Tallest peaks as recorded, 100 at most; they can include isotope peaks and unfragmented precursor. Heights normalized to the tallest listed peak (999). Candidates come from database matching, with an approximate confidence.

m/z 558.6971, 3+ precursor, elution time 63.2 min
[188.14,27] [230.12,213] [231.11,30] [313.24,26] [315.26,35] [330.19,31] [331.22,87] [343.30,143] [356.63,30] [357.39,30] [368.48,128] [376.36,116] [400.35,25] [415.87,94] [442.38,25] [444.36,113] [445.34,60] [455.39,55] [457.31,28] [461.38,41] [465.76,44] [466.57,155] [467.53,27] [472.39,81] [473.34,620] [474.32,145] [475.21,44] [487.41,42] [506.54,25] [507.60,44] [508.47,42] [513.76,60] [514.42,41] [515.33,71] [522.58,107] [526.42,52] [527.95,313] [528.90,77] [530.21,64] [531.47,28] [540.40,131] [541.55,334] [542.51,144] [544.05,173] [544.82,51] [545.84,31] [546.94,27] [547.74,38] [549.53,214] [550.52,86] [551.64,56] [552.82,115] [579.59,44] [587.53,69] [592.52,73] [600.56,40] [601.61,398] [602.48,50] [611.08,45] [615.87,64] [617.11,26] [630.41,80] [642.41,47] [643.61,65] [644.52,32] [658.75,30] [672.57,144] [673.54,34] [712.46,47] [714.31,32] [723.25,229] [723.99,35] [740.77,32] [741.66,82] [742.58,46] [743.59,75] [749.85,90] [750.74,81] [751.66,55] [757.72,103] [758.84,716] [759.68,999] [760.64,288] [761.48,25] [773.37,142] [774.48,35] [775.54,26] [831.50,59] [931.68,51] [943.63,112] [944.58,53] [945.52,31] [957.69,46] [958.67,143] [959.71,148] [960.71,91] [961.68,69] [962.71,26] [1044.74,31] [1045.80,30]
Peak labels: 331.22 (b1); 376.36 (y1); 415.87 (y3^2); 444.36 (b2); 466.57 (y4^2); 473.34 (y2); 474.32 (y2 M+1); 549.53 (y6-18^2); 552.82 (prec-18^3); 601.61 (b7^2); 630.41 (b4); 672.57 (y8^2); 743.59 (b5); 931.68 (y4); 1044.74 (y5)
Top hit: (tmt)-TIDAITK(tmt)PK(tmt) (99%)
Mods: a TMT 6/10/11-plex tag on the N-terminus, a TMT 6/10/11-plex tag on K7 and a TMT 6/10/11-plex tag on K9
Theoretical neutral mass: 1673.0696 Da
Precursor error: -0.1 ppm
Cleavages seen: 7 of 8
Species: Synechococcus elongatus
Precursor neutral mass: 1673.069 Da
Order taken from the database: D3-A4

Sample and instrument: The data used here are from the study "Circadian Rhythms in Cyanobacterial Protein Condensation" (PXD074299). organism=Synechococcus elongatus PCC 7942 = FACHB-805. Protein digestion was performed with trypsin. The fragmentation method was CID, and the measurements were made on Orbitrap Fusion Lumos. Expect fragment mass errors of up to 0.5 m/z.